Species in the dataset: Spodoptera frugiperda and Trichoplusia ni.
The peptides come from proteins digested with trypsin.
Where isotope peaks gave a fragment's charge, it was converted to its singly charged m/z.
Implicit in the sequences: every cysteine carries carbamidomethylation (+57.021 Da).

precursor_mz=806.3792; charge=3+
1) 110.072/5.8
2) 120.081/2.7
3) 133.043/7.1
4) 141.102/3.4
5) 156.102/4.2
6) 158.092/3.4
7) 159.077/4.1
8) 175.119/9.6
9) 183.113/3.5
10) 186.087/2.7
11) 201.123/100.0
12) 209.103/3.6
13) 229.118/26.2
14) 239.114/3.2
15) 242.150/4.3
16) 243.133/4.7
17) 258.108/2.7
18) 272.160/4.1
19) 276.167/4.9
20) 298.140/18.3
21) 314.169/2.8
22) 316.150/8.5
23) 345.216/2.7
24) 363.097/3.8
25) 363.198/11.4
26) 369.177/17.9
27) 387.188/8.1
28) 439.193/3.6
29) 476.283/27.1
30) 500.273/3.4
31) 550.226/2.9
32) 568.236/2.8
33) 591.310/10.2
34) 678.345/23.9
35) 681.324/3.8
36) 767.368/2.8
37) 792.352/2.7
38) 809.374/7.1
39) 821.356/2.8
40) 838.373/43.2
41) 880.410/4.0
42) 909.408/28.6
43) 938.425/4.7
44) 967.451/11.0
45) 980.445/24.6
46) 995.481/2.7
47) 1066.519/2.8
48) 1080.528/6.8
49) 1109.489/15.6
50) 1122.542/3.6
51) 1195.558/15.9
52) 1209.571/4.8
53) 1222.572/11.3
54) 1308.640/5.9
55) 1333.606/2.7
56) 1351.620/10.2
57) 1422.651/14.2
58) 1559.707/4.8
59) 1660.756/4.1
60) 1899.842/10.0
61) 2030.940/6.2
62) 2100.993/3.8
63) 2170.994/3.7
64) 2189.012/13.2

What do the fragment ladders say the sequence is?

Neutral precursor mass: 2416.116 Da, from m/z 806.3792 at charge 3+.

y ladder, starting at 19.018 for water plus a proton, read from the C-terminus:
y1 175.119: +156.101 = R
y2 276.167: +101.048 = T
y3 363.198: +87.031 = S
y4 476.283: +113.085 = L/I
y5 591.310: +115.027 = D
y6 678.345: +87.035 = S
y7 838.373: +160.028 = C(+57.02)
y8 909.408: +71.035 = A
y9 980.445: +71.037 = A
y10 1109.489: +129.044 = E
y11 1222.572: +113.083 = L/I
y12 1351.620: +129.048 = E
y13 1422.651: +71.031 = A
y14 1559.707: +137.056 = H
y15 1660.756: +101.049 = T
y ion 2030.940: +370.184 = residues left unassigned
y ion 2189.012: +158.072 = perhaps A + S, or G + T (order unknown)
Spacing between the final y ion and MH+: 228.11 = perhaps D + L/I, or E + V, or M + P (order unknown)

b ladder, starting at 1.007 for a proton, read from the N-terminus:
b2 229.118: +228.111 = perhaps D + L/I, or E + V, or M + P (order unknown)
b3 316.150: +87.032 = S
b4 387.188: +71.038 = A
b5 500.273: +113.085 = L/I
b ion 995.481: +495.208 = residues left unassigned
b ion 1066.519: +71.038 = A
b ion 1195.558: +129.039 = E
b ion 1308.640: +113.082 = L/I

b 500.273 plus y 1660.756 differs from the neutral mass plus two protons by 257.10 = perhaps A + W, or C(+57.02) + P, or E + Q (order unknown)

That gives {228.111}SAL{257.10}THAELEAACSDLSTR; these steps do not settle the rest. I and L are not distinguished.

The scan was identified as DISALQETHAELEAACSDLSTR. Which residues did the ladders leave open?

228.111 Da is DI, whose residues add up to 228.111.
257.10 Da is QE, whose residues add up to 257.101.
The peptide's calculated mass is 2416.118 Da.

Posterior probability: 99%
Annotated peaks: 110.072 immonium H, 133.043 immonium C(cam), 158.092 y1-NH3, 159.077 int. SA, 175.119 y1, 201.123 a2, 209.103 int. HA, 229.118 b2, 239.114 int. TH, 242.150 int. LQ, 243.133 int. EL, 258.108 int. QE, 272.160 int. ISA, 276.167 y2, 298.140 b3-H2O, 314.169 int. AEL, 316.150 b3, 363.097 int. CSD, 363.198 y3, 369.177 b4-H2O, 387.188 b4, 439.193 int. ETHA, 476.283 y4, 500.273 b5, 591.310 y5, 678.345 y6, 838.373 y7, 909.408 y8, 980.445 y9, 995.481 b9, 1066.519 b10, 1109.489 y10, 1195.558 b11, 1222.572 y11, 1308.640 b12, 1333.606 y12-H2O, 1351.620 y12, 1422.651 y13, 1559.707 y14, 1660.756 y15, 1899.842 y17-H2O, 2030.940 y18, 2170.994 y20-H2O, 2189.012 y20